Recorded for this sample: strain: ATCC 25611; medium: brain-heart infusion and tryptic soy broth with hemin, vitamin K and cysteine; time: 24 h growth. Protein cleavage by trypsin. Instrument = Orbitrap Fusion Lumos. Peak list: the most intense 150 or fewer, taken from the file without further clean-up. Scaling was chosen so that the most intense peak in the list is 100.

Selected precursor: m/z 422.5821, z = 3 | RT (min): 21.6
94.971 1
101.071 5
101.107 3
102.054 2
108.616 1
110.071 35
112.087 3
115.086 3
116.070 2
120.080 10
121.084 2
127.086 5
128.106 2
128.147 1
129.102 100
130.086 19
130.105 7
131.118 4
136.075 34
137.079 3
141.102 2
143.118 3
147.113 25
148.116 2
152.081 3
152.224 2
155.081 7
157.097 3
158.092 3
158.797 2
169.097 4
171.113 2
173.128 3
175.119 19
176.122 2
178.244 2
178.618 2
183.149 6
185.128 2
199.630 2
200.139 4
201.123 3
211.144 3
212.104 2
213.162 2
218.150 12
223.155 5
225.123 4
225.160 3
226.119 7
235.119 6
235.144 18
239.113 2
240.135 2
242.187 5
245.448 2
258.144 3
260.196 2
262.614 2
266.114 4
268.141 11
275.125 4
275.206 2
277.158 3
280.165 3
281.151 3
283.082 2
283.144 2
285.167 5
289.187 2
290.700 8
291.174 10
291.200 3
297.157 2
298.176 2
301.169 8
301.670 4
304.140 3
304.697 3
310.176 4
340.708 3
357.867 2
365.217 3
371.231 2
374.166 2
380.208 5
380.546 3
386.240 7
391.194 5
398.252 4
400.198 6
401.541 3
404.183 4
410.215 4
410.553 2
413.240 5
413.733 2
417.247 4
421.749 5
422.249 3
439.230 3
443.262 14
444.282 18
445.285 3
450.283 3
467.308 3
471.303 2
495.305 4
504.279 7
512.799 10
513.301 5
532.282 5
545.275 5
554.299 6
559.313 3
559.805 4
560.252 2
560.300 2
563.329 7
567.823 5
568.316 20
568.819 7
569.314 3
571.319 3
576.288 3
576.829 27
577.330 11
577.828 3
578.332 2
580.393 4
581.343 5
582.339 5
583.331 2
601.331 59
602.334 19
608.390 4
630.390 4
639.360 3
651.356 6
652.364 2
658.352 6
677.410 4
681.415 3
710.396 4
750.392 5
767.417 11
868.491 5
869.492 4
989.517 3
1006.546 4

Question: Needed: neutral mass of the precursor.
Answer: A neutral mass of 1264.724 Da follows from (m/z − 1.00728) × 3.

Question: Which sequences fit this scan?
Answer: {"IQRPLSQGPAAK": "99%"}

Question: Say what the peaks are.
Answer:
  147.113 y(1) +K
  218.150 y(2) +A
  289.187 y(3) +A
  386.240 y(4) +P
  443.262 y(5) +G
  571.319 y(6) +Q
  658.352 y(7) +S
  868.491 y(9) +PL
  512.799 y(10)++ +R
  576.829 y(11)++ +Q
  398.252 b(3) +IQR
  199.630 b(3)++
  495.305 b(4) +P
  608.390 b(5) +L
  304.697 b(5)++
  129.102 y(1)-H2O
  130.086 y(1)-NH3
  200.139 y(2)-H2O
  201.123 y(2)-NH3
  554.299 y(6)-NH3
  567.823 y(11)-H2O++
  568.316 y(11)-NH3++
  225.123 b(2)-NH3
  677.410 b(6)-H2O
  467.308 a(4)
  580.393 a(5)
  226.119 int. GPA
  240.135 int. PAA
  280.165 int. PLS-H2O
  297.157 int. GPAA
  298.176 int. PLS
  101.071 Imm-Q
  101.107 Imm-K
  112.087 Imm-R-NH3
  130.105 y(1)-H2O isotope
  148.116 y(1) isotope
  513.301 y(10)++ isotope
  568.819 y(11)-NH3++ isotope
  577.330 y(11)++ isotope
  577.828 y(11)++ 2nd isotope
  578.332 y(11)++ 3rd isotope
  869.492 y(9) isotope

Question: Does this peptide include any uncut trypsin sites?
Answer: No missed cleavages.

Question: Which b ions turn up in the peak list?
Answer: b3, b4 and b5.